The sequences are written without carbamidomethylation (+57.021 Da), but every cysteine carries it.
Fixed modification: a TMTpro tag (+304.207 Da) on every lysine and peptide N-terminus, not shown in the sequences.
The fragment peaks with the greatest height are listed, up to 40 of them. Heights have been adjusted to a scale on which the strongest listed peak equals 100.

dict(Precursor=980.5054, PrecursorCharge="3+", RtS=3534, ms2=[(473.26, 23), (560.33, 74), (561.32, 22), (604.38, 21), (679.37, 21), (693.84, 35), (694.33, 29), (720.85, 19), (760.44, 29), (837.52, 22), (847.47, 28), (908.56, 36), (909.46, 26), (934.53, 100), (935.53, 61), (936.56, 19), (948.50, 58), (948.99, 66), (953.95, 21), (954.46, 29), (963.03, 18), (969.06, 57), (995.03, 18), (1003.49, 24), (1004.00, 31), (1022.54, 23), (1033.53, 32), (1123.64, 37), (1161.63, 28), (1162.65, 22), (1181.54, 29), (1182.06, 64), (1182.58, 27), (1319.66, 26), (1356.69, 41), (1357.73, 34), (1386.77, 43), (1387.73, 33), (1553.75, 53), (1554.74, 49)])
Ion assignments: 473.26 = y4; 560.33 = y5; 760.44 = y7; 847.47 = y8; 934.53 = y9; 1033.53 = y10; 1161.63 = y12; 1386.77 = y14; 693.84 = y14 2+; 679.37 = b4; 837.52 = b6; 908.56 = b7; 1022.54 = b8; 1123.64 = b9; 1553.75 = b13; 954.46 = b17 2+; 1004.00 = b18 2+; 1319.66 = b25 2+; 1181.54 = b22-H2O 2+; 561.32 = y5 iso1; 909.46 = b7 iso1; 935.53 = y9 iso1; 1162.65 = y12 iso1; 1387.73 = y14 iso1; 1554.74 = b13 iso1
Likeliest peptide: SSSLSAANTSQTNPQGAVSSTVSGLQR
Certainty: 99%
Elemental formula: C113[13C]7H204N36[15N]2O47
Mass error: +0.9 ppm
Matched intensity: 64%
Cleavages seen: 14 of 26
Order taken from the database: S1-L4, S5-A6, S10-N13, P14-Q15, G16-A17, T21-V22, G24-L25, Q26-R27

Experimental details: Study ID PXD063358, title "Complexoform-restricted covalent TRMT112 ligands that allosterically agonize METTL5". This sample is of Homo sapiens origin. Sample conditions: strain: Ramos; material: cells; extract: streptavidin enrichment of probe-labelled proteins (protein-directed ABPP); method: TMT multiplex, MS3, Orbitrap; multiplexed conditions: DMSO or competitors FWG-1A, FWG-1B, FWG-2A, FWG-2B (50 µM, 3 h) followed by alkyne probes FWG-3A, FWG-3B, FWG-4A, FWG-4B (10 µM, 1 h); fraction: 07. The digestion used trypsin. The data were collected using CID fragmentation. Fragment m/z values are accurate only to about 0.5.